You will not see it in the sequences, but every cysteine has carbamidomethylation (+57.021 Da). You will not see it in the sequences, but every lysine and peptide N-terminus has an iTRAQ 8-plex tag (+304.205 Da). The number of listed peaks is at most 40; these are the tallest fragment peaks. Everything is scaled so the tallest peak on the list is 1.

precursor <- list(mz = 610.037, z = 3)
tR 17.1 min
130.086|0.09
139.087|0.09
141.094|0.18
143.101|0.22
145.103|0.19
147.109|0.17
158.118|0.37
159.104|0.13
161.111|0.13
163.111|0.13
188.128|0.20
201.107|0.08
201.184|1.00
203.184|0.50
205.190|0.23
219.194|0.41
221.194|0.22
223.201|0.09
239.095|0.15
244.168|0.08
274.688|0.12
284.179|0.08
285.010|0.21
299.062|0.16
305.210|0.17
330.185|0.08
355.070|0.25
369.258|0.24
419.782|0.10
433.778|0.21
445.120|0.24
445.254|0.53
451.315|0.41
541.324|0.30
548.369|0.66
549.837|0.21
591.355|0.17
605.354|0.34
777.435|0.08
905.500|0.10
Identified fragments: [(451.315, "y1+"), (548.369, "y2+"), (274.688, "y2++"), (369.258, "b1++"), (433.778, "b2++"), (541.324, "b4++"), (605.354, "b5++"), (305.210, "whole tag")]
Top candidate: KETNQAPK
Confidence in the match: 99%
Formula: C59[13C]21H138N21[15N]3O23; Calculated mass: 1827.0982 Da; Bonds covered: 6 of 7; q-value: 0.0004; Observed mass: 1827.089 Da

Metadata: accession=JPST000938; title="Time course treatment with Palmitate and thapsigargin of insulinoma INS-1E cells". The material is from Rattus rattus. Sample conditions: material: INS-1E insulinoma cells; strain: INS-1E. The sample was digested using trypsin. Instrument = LTQ Orbitrap Velos; fragmentation = HCD.